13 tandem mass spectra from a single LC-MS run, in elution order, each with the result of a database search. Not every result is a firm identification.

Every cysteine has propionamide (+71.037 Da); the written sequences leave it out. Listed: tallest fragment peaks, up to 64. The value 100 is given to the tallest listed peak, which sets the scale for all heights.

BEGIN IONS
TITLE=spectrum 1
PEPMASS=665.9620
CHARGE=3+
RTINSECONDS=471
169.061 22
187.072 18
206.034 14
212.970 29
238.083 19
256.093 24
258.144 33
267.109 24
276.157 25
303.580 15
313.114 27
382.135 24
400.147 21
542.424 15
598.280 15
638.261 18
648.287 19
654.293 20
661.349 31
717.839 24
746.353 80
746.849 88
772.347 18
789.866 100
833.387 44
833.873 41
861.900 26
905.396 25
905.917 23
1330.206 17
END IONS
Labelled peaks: 276.157 -> y(2) +EK, 661.349 -> y(5) +QKE, 717.839 -> y(12)²⁺, 746.353 -> y(13)²⁺ +G, 789.866 -> y(14)²⁺ +S, 833.387 -> y(15)²⁺ +S, 861.900 -> y(16)²⁺ +G, 905.396 -> y(17)²⁺ +S, 187.072 -> b(2) +EG, 258.144 -> y(2)-H2O, 169.061 -> b(2)-H2O, 256.093 -> b(3)-H2O, 313.114 -> b(4)-H2O, 400.147 -> b(5)-H2O, 746.849 -> y(13)²⁺ isotope
Peptide: EGSGSSGTGEQKDN[Deamidated]QKEEK 70%; EGSGSSGTGEQ[Deamidated]KDNQKEEK 10%; EGSGSSGTGEQKDNQ[Deamidated]KEEK 10%
Species: Bos taurus

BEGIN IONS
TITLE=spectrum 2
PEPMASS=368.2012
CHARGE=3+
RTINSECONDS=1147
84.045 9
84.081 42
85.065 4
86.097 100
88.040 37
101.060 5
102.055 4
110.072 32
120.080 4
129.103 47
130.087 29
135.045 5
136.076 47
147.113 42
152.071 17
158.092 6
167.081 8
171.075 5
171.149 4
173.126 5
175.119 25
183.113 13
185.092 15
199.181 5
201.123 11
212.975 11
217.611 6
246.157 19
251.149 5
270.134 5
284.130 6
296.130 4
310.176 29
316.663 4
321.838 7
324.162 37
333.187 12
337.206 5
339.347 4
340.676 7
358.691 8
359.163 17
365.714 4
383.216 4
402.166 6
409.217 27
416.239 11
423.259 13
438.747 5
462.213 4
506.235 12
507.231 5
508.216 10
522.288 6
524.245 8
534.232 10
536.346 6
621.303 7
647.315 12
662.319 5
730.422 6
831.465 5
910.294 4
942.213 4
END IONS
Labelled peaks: 147.113 -> y(1) +K, 310.176 -> y(2) +Y, 423.259 -> y(3) +I, 536.346 -> y(4) +L, 337.206 -> y(5)²⁺ +H, 730.422 -> y(6) +G, 365.714 -> y(6)²⁺, 831.465 -> y(7) +T, 416.239 -> y(7)²⁺, 171.075 -> b(2) +ST[Dehydrated], 284.130 -> b(6)²⁺, 340.676 -> b(7)²⁺ +L, 129.103 -> y(1)-H2O, 130.087 -> y(1)-NH3, 662.319 -> b(7)-H2O, 409.217 -> int TGHL, 84.081 -> imm K-NH3, 86.097 -> imm L/I, 110.072 -> imm H, 136.076 -> imm Y
Peptide: ST[Dehydrated]TTGHLIYK 45%; S[Dehydrated]TTTGHLIYK 25%; STT[Dehydrated]TGHLIYK 15%

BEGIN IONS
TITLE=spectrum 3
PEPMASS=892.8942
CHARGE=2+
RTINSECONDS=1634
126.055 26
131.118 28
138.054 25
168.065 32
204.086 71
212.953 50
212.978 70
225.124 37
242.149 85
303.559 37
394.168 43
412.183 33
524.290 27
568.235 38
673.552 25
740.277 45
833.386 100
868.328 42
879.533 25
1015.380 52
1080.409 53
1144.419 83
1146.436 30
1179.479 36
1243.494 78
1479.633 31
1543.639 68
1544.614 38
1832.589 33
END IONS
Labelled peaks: 568.235 -> y(4), 740.277 -> y(6) +GD, 1015.380 -> y(8) +M[Oxidation]Q, 1144.419 -> y(9) +E, 1243.494 -> y(10) +V, 1543.639 -> y(14), 242.149 -> b(2) +IQ, 1479.633 -> y(14)-CH4SO, 225.124 -> b(2)-NH3, 524.290 -> b(6)-H2O
Peptide: IQGGSVVEM[Oxidation]QGDEM[Dioxidation]TR 35%

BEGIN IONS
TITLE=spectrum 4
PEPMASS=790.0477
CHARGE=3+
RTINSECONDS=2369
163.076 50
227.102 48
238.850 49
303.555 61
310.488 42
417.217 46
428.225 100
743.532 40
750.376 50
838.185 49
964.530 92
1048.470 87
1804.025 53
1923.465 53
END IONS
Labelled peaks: 1048.470 -> y(9), 428.225 -> b(4), 750.376 -> b(7) +PPQ, 964.530 -> b(9) +TL, 417.217 -> b(8)-H2O²⁺, 227.102 -> int PE
Peptide: RVGDPPQTLPEEPM[Oxidation]EVQGSER selected as M+1 55%

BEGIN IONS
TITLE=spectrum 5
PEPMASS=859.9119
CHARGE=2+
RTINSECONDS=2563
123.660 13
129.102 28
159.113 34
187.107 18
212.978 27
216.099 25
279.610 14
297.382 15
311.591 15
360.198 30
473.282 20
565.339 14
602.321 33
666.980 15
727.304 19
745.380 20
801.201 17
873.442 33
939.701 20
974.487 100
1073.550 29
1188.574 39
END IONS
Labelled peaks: 360.198 -> y(4), 473.282 -> y(5) +L, 602.321 -> y(6) +E, 745.380 -> y(7) +E[Methyl], 873.442 -> y(8) +Q, 974.487 -> y(9) +T, 1073.550 -> y(10) +V, 1188.574 -> y(11) +D, 187.107 -> b(2) +SV, 159.113 -> a(2), 216.099 -> int TN
Peptide: SVTNEDVTQE[Methyl]ELGGAR 80%; SVTNEDVTQEE[Methyl]LGGAR 5%
Species: Bos taurus

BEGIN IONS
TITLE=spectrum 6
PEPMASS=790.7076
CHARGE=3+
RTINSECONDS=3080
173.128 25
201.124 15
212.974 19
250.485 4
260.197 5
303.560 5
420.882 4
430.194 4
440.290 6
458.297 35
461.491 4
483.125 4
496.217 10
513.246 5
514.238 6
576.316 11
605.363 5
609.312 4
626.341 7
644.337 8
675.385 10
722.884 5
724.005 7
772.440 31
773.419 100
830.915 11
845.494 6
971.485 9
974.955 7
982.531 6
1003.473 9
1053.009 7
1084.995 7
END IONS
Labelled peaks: 675.385 -> y(6), 845.494 -> y(8) +AV, 982.531 -> y(9) +H, 722.884 -> y(13)²⁺, 830.915 -> y(15)²⁺ +SE, 974.955 -> y(18)²⁺ +GGC, 1003.473 -> y(19)²⁺ +G, 1084.995 -> y(20)²⁺ +Y, 201.124 -> b(2) +TV, 1053.009 -> y(20)-CH4SO²⁺, 173.128 -> a(2)
Peptide: TVYGGGCSEMLM[Oxidation]AHAVTQLASR selected as M+1 60%; TVYGGGCSEM[Oxidation]LMAHAVTQLASR selected as M+1 30%
Species: Bos taurus

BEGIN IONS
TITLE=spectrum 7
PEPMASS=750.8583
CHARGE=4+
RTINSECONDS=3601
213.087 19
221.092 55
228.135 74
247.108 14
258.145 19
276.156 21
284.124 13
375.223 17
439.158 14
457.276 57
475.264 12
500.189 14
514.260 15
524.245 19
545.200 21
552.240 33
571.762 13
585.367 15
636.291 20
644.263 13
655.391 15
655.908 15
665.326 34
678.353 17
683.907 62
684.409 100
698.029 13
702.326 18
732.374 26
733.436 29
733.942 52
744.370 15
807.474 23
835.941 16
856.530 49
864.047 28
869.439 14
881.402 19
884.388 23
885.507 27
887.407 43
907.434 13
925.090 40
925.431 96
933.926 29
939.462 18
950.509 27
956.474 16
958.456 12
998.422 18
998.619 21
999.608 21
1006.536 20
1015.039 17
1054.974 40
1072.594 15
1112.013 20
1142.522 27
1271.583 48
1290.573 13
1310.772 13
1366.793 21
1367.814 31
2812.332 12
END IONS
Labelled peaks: 276.156 -> y(2) +EK, 375.223 -> y(3) +V, 732.374 -> y(6) +EEV, 869.439 -> y(7) +H, 956.474 -> y(8) +S, 514.260 -> y(9)²⁺ +A, 1142.522 -> y(10) +D, 571.762 -> y(10)²⁺, 1271.583 -> y(11) +E, 636.291 -> y(11)²⁺, 884.388 -> y(16)²⁺, 933.926 -> y(17)²⁺ +V, 1054.974 -> y(19)²⁺ +IE, 887.407 -> y(24)³⁺, 925.090 -> y(25)³⁺ +L, 228.135 -> b(3) +AGV, 258.145 -> y(2)-H2O, 439.158 -> int ADDH, 925.431 -> y(25)³⁺ isotope
Peptide: AGVLADDHLIEVNGEN[Ammonia-loss]VEDASHEEVVEK 20%; AGVLADDHLIEVN[Ammonia-loss]GENVEDASHEEVVEK 20%

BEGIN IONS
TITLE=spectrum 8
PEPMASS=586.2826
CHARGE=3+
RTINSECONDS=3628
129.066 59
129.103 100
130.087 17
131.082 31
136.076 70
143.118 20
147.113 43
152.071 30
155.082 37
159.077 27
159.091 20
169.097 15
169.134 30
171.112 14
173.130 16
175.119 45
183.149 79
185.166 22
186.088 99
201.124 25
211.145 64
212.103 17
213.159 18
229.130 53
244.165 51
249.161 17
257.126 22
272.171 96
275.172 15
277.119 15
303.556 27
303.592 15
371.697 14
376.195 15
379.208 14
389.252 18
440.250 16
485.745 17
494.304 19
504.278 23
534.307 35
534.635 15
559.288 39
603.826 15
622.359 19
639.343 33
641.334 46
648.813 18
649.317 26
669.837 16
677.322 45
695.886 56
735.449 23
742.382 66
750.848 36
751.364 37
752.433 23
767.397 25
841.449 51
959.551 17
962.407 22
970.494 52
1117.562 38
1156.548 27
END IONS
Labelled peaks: no ion series assigned
Peptide: none found

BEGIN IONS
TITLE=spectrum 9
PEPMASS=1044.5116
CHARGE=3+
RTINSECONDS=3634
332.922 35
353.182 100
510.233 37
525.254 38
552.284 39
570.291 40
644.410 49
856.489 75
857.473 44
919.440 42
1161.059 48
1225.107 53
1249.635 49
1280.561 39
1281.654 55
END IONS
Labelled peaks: 644.410 -> y(6), 856.489 -> y(8) +PD, 1161.059 -> y(20)²⁺, 1225.107 -> y(21)²⁺ +Q, 1281.654 -> y(22)²⁺ +L, 570.291 -> b(5), 353.182 -> b(3)-H2O, 552.284 -> b(5)-H2O
Peptide: ELQAQLQEQQVQVEMDM[Dioxidation]SKPDLTAALR 20%; ELQAQLQEQQVQVEM[Dioxidation]DMSKPDLTAALR 15%

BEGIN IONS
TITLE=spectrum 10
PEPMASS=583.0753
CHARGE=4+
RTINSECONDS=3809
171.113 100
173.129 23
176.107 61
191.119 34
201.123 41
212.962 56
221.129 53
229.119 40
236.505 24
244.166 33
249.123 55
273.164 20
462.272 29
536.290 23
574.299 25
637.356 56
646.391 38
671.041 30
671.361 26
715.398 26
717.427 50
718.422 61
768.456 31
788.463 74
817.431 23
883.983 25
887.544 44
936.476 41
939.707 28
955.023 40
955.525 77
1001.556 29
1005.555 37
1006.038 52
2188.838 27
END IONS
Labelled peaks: 646.391 -> y(6), 717.427 -> y(7) +A, 788.463 -> y(8) +A, 887.544 -> y(9) +V, 718.422 -> y(14)²⁺, 955.023 -> y(19)²⁺, 1005.555 -> y(20)²⁺ +T, 171.113 -> b(2) +VA, 955.525 -> y(19)²⁺ isotope
Peptide: VAFTGSTEVGHLIQVAAGKSNLK selected as M+2 90%
Molecular formula: C103H171N29O32; Calculated mass: 2326.2645 Da; Species: Bos taurus

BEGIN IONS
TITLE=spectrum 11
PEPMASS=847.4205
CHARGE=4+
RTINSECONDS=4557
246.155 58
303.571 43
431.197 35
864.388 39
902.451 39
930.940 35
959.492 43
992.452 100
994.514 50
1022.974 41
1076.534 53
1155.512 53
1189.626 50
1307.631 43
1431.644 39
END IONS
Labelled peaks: 246.155 -> y(2) +AR, 864.388 -> y(7), 992.452 -> y(9) +GA, 1155.512 -> y(10) +Y, 902.451 -> b(19)²⁺, 994.514 -> b(21)²⁺ +LA
Peptide: VLGAHILGPGAGEM[Oxidation]VNEAALALEYGASCEDIAR selected as M+2 40%; VLGAHILGP[Oxidation]GAGEMVNEAALALEYGASCEDIAR selected as M+2 15%

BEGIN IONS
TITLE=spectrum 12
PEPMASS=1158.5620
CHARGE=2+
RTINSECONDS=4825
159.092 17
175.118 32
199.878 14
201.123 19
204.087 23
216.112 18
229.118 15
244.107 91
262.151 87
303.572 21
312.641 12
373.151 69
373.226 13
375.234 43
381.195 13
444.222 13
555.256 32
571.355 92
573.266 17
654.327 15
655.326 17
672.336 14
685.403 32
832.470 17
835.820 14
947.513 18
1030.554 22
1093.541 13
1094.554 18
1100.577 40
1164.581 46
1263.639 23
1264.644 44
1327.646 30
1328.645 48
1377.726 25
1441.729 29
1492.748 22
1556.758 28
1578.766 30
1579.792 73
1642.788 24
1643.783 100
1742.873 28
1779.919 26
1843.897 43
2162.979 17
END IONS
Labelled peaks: 175.118 -> y(1) +R, 262.151 -> y(2) +S, 375.234 -> y(3) +I, 571.355 -> y(5) +PV, 685.403 -> y(6) +N, 832.470 -> y(7) +F, 1093.541 -> y(9) +M[Oxidation]N, 1164.581 -> y(10) +A, 1327.646 -> y(11) +Y, 1642.788 -> y(14) +SDL, 244.107 -> b(2) +GW, 373.151 -> b(3) +E, 573.266 -> b(5) +VT, 672.336 -> b(6) +V, 1100.577 -> y(10)-CH4SO, 655.326 -> y(11)-H2O²⁺, 555.256 -> b(5)-H2O, 654.327 -> b(6)-H2O, 216.112 -> a(2), 201.123 -> int VT, 229.118 -> int EV, 159.092 -> imm W, 1328.645 -> y(11) isotope, 1643.783 -> y(14) isotope
Peptide: GWEVTVSDLYAM[Oxidation]NFNPVISR selected as M+2 90%; GWEVTVSDLYAM[Oxidation]N[Deamidated]FNPVISR selected as M+1 5%
Molecular formula: C104H156N26O32S; Calculated mass: 2313.1100 Da; Species: Bos taurus

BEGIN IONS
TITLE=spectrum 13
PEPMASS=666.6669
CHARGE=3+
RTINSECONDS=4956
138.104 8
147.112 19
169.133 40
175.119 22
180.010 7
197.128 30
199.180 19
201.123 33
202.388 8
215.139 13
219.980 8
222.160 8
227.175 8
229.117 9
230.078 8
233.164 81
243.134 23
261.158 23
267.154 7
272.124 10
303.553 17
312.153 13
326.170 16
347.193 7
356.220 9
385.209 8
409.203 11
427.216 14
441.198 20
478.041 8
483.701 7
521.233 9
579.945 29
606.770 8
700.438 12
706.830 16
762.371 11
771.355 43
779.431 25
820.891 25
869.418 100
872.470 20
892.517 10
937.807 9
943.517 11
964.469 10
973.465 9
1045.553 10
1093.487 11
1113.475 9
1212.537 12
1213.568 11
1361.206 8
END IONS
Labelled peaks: 147.112 -> y(1) +K, 347.193 -> y(3) +AE, 521.233 -> y(4) +C, 762.371 -> y(6) +IQ, 1113.475 -> y(9) +E[Cation:Na]EA, 1212.537 -> y(10) +V, 606.770 -> y(10)²⁺, 706.830 -> y(12)²⁺ +TV, 771.355 -> y(13)²⁺ +E, 820.891 -> y(14)²⁺ +V, 869.418 -> y(15)²⁺ +P, 579.945 -> y(15)³⁺, 261.158 -> b(2) +IF, 233.164 -> a(2), 326.170 -> int PVE, 427.216 -> int PVET
Peptide: IFPVETVVEEAIQCAEK and a sodium ion in place of a proton (+21.982 Da), position not fixed by the fragments 90%

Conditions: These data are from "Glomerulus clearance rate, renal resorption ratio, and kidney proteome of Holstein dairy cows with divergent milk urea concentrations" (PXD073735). Sample source (organism): Bos taurus. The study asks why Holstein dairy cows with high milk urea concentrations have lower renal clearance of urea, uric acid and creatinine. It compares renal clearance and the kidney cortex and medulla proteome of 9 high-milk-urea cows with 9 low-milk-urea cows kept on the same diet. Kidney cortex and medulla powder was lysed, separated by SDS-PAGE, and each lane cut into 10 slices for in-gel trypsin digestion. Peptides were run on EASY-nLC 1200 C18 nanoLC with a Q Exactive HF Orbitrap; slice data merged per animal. Sample details: strain: German Holstein; material: kidney cortex and medulla; medium: total mixed ration, 15% crude protein. The enzyme used for digestion was trypsin. The experiment used Q Exactive HF as its mass spectrometer.